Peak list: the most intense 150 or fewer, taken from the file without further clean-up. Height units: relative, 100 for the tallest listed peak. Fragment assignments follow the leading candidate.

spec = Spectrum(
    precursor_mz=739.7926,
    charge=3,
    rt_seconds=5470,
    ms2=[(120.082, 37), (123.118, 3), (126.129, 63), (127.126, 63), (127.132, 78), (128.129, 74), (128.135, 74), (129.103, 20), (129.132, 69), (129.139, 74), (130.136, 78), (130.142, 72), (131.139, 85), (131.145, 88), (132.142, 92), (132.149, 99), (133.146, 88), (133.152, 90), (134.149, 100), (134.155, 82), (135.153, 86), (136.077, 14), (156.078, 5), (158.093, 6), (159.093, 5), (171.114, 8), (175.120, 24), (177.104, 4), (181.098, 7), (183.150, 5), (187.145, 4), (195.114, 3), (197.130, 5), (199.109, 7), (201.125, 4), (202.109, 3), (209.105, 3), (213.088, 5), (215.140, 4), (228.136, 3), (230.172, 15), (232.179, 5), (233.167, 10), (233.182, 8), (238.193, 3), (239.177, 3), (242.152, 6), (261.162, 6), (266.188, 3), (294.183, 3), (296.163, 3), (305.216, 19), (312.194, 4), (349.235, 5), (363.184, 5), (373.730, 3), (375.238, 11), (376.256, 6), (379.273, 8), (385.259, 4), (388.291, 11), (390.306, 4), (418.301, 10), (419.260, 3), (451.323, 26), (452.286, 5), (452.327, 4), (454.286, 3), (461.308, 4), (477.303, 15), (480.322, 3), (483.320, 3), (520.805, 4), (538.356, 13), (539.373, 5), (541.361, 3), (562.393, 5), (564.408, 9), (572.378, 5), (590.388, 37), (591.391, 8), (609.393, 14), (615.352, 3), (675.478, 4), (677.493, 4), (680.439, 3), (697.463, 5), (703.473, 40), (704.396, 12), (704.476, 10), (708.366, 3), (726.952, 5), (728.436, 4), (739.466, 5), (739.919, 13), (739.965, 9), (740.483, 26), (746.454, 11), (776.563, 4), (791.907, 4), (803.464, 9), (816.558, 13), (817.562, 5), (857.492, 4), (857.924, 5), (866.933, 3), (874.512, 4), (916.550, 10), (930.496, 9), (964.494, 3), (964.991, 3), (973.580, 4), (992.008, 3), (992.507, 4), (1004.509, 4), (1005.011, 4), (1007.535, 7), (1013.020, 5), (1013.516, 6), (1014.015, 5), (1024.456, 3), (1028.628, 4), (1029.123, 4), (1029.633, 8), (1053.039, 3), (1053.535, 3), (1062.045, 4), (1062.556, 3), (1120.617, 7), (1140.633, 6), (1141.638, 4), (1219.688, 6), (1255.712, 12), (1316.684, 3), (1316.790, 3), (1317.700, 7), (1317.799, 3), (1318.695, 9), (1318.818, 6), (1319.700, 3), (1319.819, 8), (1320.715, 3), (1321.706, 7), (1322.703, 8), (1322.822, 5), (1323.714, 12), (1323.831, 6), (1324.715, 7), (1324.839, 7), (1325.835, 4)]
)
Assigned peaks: 175.120 is y1 +R, 375.238 is y3 +LS, 296.163 is y5^2+ +SE, 704.396 is y6 +L, 930.496 is y8 +PE, 1140.633 is y10 +PI, 418.301 is b1 +[TMTpro]-L, 539.373 is b4^2+ +K[TMTpro]VQ, 158.093 is y1-17, 390.306 is a1, 305.216 is cleaved tag, 126.129 is reporter, 127.126 is reporter, 127.132 is reporter, 128.129 is reporter, 128.135 is reporter, 129.132 is reporter, 129.139 is reporter, 130.136 is reporter, 130.142 is reporter, 131.139 is reporter, 131.145 is reporter, 132.142 is reporter, 132.149 is reporter, 133.146 is reporter, 133.152 is reporter, 134.149 is reporter, 134.155 is reporter, 135.153 is reporter, 1141.638 is y10 isotope
Putative peptide: [TMTpro]-LK[TMTpro]VQPIPELSELSR
Confidence: 90%
Modified residues: a TMTpro tag on the N-terminus and a TMTpro tag on K2
Formula: C88[13C]14H175N21[15N]4O28
Mass error: +7.7 ppm
Matched intensity: 65%
Bonds covered: 7 of 13
Taxon: Mus musculus
Measured neutral mass: 2216.356 Da

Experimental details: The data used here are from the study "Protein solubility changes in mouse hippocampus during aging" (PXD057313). Taxonomy: Mus musculus. The sample: run type: fraction series; material: hippocampus; fraction: 14. enzyme=trypsin. Measured on Orbitrap Exploris 480 (HCD).